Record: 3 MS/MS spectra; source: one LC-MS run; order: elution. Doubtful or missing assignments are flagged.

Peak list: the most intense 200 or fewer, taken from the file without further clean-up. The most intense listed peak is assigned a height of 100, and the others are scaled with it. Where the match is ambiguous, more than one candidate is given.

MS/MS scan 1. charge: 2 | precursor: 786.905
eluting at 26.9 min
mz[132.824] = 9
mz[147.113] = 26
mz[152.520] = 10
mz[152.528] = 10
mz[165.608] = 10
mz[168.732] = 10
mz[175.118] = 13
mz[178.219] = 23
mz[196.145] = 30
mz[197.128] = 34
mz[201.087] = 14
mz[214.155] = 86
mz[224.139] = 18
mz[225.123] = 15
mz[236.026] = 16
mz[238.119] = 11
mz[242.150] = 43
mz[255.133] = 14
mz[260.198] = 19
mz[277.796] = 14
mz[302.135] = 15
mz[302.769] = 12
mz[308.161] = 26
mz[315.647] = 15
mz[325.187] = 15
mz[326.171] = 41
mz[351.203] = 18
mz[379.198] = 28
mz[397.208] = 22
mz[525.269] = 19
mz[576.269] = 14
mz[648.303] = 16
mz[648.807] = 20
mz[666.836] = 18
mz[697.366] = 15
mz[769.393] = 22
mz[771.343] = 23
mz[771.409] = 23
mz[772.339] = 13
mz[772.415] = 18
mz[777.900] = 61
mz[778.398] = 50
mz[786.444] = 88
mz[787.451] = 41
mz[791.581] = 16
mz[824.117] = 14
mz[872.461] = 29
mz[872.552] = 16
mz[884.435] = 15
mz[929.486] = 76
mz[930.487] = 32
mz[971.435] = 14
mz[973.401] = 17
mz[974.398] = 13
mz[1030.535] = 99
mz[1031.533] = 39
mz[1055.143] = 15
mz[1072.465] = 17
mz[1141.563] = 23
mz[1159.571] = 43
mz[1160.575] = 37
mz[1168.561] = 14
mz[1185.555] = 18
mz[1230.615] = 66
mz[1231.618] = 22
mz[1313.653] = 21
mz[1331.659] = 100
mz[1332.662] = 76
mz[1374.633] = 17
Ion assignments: y1 +K at 147.113, y2 +I at 260.198, y6 at 771.409, y7 +T at 872.461, y8 +G at 929.486, y9 +T at 1030.535, y10 +E at 1159.571, y11 +A at 1230.615, y12 +T at 1331.659, b2 +QL at 242.150, y5-17 at 697.366, y10-18 at 1141.563, y12-18 at 1313.653, b2-18 at 224.139, b2-17 at 225.123, b3-18 at 325.187, b3-17 at 326.171, b4-17 at 397.208, b5-18 at 525.269, b12-18(2+) at 648.303, b12-17(2+) at 648.807, a2 at 214.155, p-18(2+) at 777.900, int(AE) at 201.087, int(TAE) at 302.135, y6 isotope at 772.415, p-18(2+) isotope at 778.398, y8 isotope at 930.487, y9 isotope at 1031.533, y10 isotope at 1160.575, y11 isotope at 1231.618, y12 isotope at 1332.662
Candidate: QLTAETGTGW(+31.99)HVIK
Assignment confidence: favoured, 70%
Also possible: -

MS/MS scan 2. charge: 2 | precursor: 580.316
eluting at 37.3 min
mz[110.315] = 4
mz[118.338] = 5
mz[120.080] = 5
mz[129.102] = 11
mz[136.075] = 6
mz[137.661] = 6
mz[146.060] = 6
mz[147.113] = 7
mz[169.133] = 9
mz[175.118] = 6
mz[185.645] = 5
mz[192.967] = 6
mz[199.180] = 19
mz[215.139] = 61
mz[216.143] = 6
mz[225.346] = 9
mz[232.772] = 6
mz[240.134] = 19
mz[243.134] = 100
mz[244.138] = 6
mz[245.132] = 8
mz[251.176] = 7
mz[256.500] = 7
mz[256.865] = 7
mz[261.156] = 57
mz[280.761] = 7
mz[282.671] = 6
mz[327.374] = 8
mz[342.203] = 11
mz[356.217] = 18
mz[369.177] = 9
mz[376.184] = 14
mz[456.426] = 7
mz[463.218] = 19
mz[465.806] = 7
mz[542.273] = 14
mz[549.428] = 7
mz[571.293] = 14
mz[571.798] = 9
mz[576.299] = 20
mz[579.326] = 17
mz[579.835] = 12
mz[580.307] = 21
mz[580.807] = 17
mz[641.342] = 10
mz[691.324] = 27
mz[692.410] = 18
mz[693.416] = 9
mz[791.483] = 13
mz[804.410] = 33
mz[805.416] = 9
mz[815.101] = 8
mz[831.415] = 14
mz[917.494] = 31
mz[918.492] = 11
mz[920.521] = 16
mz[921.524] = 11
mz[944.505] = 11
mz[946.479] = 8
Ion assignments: y1 +K at 147.113, y2 +N at 261.156, y3 +N(+0.98) at 376.184, y4 +S at 463.218, y5 +L at 576.299, y6 +D at 691.324, y7 +L at 804.410, y8 +I at 917.494, b2 +LE at 243.134, b3 +I at 356.217, y1-18 at 129.102, a2 at 215.139, int(ILD) at 342.203, a2 isotope at 216.143, b2 isotope at 244.138, y7 isotope at 805.416, y8 isotope at 918.492
Candidate: LEILDLSN(+0.98)NK
Assignment confidence: probable, 95%
Also possible: LEILDLSNN(+0.98)K - outside chance, 5%
The peaks do not settle the modification site.
Modified residues: deamidation on N8
Explained intensity: 52%
Protein's organism: Flavobacterium johnsoniae
Residues whose order the peaks leave open: L1-E2

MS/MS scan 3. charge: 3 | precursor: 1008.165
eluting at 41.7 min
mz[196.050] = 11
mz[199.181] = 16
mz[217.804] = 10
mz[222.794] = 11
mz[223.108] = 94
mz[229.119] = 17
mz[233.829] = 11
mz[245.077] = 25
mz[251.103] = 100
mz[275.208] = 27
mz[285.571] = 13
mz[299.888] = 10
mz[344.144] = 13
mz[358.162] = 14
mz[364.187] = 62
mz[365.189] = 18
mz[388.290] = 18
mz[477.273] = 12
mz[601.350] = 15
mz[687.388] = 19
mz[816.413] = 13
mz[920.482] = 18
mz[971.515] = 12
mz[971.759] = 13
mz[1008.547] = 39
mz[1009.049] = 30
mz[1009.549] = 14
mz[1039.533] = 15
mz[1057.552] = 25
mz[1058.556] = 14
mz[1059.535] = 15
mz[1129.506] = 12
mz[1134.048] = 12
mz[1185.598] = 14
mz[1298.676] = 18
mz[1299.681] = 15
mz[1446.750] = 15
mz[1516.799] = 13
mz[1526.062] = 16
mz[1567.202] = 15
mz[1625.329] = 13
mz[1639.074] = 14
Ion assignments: y2 +KK at 275.208, y3 +I at 388.290, y7 at 920.482, y8 +H at 1057.552, y9 +Q at 1185.598, y10 +I at 1298.676, y12 +AF at 1516.799, y13(2+) +D at 816.413, b2 +SY at 251.103, b3 +L at 364.187, b4 +I at 477.273, y5-18 at 687.388, y8-18 at 1039.533, a2 at 223.108, int(ID) at 229.119, int(DE) at 245.077, int(DEV) at 344.144, int(IDE) at 358.162, b3 isotope at 365.189, y8 isotope at 1058.556, y10 isotope at 1299.681
Candidate: SYLIDEVSNAGLEDAFIQHTNW(+15.99)DIKK
Assignment confidence: outside chance, 35%
Also possible: -

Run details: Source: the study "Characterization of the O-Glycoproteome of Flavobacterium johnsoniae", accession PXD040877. Species of origin: Flavobacterium johnsoniae UW101. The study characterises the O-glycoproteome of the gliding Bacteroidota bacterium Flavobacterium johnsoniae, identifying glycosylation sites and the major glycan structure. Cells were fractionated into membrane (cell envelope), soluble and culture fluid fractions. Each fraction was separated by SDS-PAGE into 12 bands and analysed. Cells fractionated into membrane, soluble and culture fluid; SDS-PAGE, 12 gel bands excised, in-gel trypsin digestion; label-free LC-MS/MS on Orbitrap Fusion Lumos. The sample: strain: UW101; extract: SDS-PAGE gel bands, trypsin digest. Protein digestion was performed with trypsin. Instrument = Orbitrap Fusion Lumos.